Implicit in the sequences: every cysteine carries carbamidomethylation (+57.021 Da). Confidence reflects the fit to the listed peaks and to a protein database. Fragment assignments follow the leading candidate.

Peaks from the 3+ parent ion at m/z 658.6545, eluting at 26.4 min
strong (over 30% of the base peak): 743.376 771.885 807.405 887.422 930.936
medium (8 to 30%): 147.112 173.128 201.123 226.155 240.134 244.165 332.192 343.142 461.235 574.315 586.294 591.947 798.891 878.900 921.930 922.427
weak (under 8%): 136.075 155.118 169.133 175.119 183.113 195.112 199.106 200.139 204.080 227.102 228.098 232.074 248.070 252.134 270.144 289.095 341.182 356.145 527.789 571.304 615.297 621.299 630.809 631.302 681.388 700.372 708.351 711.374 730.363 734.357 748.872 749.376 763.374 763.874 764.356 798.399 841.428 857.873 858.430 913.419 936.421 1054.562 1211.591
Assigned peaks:
930.94 → y16^2
771.89 → y13^2
807.41 → y14^2
887.42 → y15^2
743.38 → y12^2
173.13 → a2
201.12 → b2
332.19 → y3
343.14 → b3-H2O
147.11 → y1
922.43 → y16-NH3^2
461.24 → y4
921.93 → y16-H2O^2
591.95 → y15^3
574.32 → y5
798.89 → y14-NH3^2
878.90 → y15-NH3^2
204.08 → CA-CO internal
232.07 → CA internal
136.08 → imm Y
763.87 → y13-NH3^2 isotope
711.37 → y6
289.10 → CAG internal
763.37 → y13-NH3^2
248.07 → SC internal
798.40 → y14-H2O^2
183.11 → b2-H2O
Ranking:
* ISCAGPQTYREHLEGQK, probability 0.99
Mods: only the fixed ones; Theoretical neutral mass: 1972.9425 Da; Bonds covered: 10 of 16; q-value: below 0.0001

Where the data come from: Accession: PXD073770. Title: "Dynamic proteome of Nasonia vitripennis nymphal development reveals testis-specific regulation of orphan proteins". The specimen is from Nasonia vitripennis. The digesting enzyme was trypsin. The mass spectrometer used for acquisition was Q Exactive HF.